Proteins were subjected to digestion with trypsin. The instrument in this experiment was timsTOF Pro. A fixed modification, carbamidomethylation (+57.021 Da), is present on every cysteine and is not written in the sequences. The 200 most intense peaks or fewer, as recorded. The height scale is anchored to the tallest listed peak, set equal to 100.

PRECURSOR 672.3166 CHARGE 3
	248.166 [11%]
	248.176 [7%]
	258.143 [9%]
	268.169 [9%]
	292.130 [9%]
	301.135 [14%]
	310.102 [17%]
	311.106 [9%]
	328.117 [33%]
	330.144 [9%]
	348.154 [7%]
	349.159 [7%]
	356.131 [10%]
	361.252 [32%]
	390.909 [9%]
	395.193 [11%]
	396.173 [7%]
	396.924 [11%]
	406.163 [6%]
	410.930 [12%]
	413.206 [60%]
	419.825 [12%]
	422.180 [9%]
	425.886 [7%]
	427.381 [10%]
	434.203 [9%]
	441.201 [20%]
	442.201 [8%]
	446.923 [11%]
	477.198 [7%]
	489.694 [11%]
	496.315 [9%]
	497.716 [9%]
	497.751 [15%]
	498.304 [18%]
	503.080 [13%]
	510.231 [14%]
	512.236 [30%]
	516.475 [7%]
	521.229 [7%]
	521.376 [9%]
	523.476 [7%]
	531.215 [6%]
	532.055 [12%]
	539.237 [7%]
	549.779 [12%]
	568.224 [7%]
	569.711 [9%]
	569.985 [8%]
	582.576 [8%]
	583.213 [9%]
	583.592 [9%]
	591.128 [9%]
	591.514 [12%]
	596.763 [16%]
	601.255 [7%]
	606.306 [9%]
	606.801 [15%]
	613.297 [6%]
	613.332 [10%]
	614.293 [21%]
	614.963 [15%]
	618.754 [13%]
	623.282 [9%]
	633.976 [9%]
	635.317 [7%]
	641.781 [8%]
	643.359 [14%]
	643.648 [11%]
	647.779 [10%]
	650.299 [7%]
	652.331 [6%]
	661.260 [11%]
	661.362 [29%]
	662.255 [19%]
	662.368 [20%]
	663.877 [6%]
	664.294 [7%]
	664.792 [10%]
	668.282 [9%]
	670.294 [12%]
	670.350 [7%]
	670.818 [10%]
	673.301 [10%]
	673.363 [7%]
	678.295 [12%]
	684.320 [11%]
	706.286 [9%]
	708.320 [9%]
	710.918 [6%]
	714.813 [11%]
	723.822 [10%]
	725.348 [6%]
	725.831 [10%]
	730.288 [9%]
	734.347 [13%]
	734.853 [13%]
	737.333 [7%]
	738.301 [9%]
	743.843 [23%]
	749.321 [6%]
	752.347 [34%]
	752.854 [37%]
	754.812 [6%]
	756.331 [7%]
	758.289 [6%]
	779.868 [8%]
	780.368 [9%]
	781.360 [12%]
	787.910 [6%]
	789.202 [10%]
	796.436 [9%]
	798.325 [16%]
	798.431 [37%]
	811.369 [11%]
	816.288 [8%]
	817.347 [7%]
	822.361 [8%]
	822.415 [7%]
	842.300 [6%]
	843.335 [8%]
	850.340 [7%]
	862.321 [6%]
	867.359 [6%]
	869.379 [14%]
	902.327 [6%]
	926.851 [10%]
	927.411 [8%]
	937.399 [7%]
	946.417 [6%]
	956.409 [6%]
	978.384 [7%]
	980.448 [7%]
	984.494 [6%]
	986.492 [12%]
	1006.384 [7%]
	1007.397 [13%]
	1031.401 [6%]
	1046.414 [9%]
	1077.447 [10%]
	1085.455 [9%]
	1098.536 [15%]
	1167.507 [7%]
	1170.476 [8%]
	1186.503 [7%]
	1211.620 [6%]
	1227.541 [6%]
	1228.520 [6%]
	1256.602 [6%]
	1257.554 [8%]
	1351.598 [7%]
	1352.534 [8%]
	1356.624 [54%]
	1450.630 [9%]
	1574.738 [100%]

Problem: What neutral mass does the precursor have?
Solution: The neutral mass is 2013.928 Da, from (m/z − 1.00728) × 3.

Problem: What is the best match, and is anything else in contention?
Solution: [-17.0265]-QTDLAFEENWHYHLTK (0.99)

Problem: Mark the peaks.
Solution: y3 = 361.252; y4 = 498.304; y5 = 661.362; y6 = 798.431; y7 = 984.494; y8 = 1098.536; y8^2+ = 549.779; y9^2+ = 614.293; y10 = 1356.624; y11^2+ = 752.347; y12 = 1574.738; b3 = 328.117; b4 = 441.201; b5 = 512.236; y5-H2O = 643.359; y11-NH3^2+ = 743.843; b3-H2O = 310.102; a4 = 413.206; internal AFE-H2O = 330.144; internal AFE = 348.154; internal FEE = 406.163; internal AFEE = 477.198; internal NWHY = 601.255; b4 isotope = 442.201; y5 isotope = 662.368; y11^2+ isotope = 752.854

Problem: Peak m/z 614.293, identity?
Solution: The signal at m/z 614.293 is annotated y9^2+: the last 9 residues (ENWHYHLTK), charge 2+.

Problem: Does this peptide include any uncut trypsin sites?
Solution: Count: 0.

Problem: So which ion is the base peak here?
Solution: m/z 1574.738 is assigned as y12, that is, the last 12 residues (AFEENWHYHLTK), charge 1+.

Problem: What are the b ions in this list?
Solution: b3, b4 and b5.